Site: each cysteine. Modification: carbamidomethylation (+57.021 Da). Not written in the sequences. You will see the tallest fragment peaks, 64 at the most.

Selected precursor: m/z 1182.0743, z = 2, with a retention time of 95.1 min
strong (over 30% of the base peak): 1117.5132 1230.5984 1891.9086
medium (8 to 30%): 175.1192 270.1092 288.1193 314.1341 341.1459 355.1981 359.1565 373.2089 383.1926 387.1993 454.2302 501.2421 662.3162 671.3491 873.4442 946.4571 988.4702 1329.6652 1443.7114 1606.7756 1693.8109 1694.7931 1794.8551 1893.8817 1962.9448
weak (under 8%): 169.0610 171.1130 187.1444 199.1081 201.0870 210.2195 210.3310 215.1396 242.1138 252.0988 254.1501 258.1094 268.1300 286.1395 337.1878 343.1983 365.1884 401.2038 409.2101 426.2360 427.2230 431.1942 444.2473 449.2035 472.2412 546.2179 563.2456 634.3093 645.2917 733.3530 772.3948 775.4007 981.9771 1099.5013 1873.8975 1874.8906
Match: EGTIAPTSYNVIEDTTGLNPDR, 99%
Modifications: none
Theoretical neutral mass: 2362.1288 Da
Precursor error: +2.2 ppm
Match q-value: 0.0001
Source protein: Piwi-like protein Siwi (Siwi, A8D8P8)
Organism: Bombyx mori
Precursor neutral mass: 2362.134 Da
Marked peaks: y1 +R 175.1192; y3 +PD 387.1993; y4 +N 501.2421; y6 +GL 671.3491; y7 +T 772.3948; y8 +T 873.4442; y9 +D 988.4702; y10 +E 1117.5132; y11 +I 1230.5984; y12 +V 1329.6652; y13 +N 1443.7114; y14 +Y 1606.7756; y15 +S 1693.8109; y16 +T 1794.8551; y17 +P 1891.9086; y17 2+ 946.4571; y18 +A 1962.9448; y18 2+ 981.9771; b3 +EGT 288.1193; b4 +I 401.2038; b5 +A 472.2412; y10-H2O 1099.5013; y17-H2O 1873.8975; y17-NH3 1874.8906; b2-H2O 169.0610; b3-H2O 270.1092; b4-H2O 383.1926; b5-H2O 454.2302; a4 373.2089; a5 444.2473; internal GL 171.1130; internal TI-CO 187.1444; internal PT 199.1081; internal TI 215.1396; internal PTS-H2O 268.1300; internal PTS 286.1395; internal GTIA 343.1983; internal PTSY 449.2035; internal PTSYN 563.2456; internal PTSYNV 662.3162

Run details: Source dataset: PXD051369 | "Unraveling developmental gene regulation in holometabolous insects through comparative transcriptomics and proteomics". Species sampled: Bombyx mori. Sample details: material: whole animal; time: egg, freshly laid (white); stage: egg. Cleaved with trypsin. For these measurements the instrument was Orbitrap Exploris 480 and fragmentation was done by HCD.